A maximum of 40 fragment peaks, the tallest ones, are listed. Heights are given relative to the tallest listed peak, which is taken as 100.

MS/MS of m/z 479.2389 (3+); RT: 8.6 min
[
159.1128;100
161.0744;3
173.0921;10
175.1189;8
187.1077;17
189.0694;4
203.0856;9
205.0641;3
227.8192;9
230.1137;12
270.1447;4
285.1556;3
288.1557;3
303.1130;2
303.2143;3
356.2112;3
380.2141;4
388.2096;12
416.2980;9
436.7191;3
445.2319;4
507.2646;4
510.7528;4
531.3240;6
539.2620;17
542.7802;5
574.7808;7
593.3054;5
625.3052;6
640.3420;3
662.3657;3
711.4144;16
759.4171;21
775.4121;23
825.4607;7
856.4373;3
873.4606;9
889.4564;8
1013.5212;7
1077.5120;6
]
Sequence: SVTAGM(+15.99)NPMDLKR (low, 60%); alternatively SVTAGMNPM(+15.99)DLKR (very low, 35%)
The site of the modification is ambiguous.
Precursor neutral mass: 1434.695 Da
Marked peaks (first sequence): {"a2": 159.1128, "y6": 759.4171, "b2": 187.1077, "y9++": 539.2620, "int(TAG)": 230.1137, "int(TA)": 173.0921, "y3": 416.2980, "y7": 873.4606, "y1": 175.1189, "y10++": 574.7808, "y9-CH4SO": 1013.5212, "y4": 531.3240, "y9": 1077.5120, "y11++": 625.3052, "y10-CH4SO++": 542.7802, "y11-CH4SO++": 593.3054, "b3-H2O": 270.1447, "y9-CH4SO++": 507.2646, "y8++": 510.7528, "y6++": 380.2141, "y2": 303.2143, "y5": 662.3657, "y7-NH3": 856.4373, "int(GM(+15.99))": 205.0641, "b3": 288.1557}

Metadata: Protein digestion was performed with trypsin. Spectra were acquired on Orbitrap Exploris 240.